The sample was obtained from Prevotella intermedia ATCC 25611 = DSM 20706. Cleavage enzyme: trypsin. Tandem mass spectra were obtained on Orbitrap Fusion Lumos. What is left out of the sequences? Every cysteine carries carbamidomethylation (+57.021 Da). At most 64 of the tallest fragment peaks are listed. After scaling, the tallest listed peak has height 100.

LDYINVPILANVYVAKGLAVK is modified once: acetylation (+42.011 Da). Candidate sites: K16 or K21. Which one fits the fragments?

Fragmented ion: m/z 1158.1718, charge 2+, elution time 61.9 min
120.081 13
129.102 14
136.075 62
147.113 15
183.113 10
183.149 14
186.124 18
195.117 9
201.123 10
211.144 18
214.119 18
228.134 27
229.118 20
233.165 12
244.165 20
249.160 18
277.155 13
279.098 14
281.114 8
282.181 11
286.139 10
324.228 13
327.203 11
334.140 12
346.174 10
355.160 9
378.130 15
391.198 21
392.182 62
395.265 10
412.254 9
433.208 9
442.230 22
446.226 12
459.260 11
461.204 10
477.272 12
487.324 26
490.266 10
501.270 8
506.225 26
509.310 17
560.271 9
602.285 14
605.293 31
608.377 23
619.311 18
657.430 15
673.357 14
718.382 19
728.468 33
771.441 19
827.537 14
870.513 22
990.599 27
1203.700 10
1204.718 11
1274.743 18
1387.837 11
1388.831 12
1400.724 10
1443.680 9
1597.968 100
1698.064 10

The peptide is LDYINVPILANVYVAK[Acetyl]GLAVK; the site is K16. The signal assigned to y1 at 147.113 and y5 at 487.324 is compatible with K16 and not with K21.

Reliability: good, 90%
Fragment matches: 1597.968 is y15, 136.075 is imm(Y), 392.182 is b3, 728.468 is y7, 990.599 is y9, 228.134 is internal-IN, 506.225 is internal-DYIN, 487.324 is y5, 608.377 is internal-PILANV, 391.198 is internal-YIN, 229.118 is b2, 718.382 is b6, 1274.743 is y12, 186.124 is internal-NV-CO, 211.144 is internal-PI, 619.311 is b5, 249.160 is internal-YI-CO, 214.119 is internal-NV, 509.310 is internal-PILAN, 147.113 is y1, 657.430 is y6, 279.098 is internal-DY, 602.285 is b5-NH3, 129.102 is y1-H2O, 183.149 is internal-PI-CO, 827.537 is y8, 277.155 is internal-YI, 324.228 is internal-PIL, 1388.831 is y13 13C, 1387.837 is y13, 327.203 is internal-INV, 395.265 is internal-PILA, 490.266 is internal-YINV, 1203.700 is y11, 201.123 is a2, 412.254 is internal-ILAN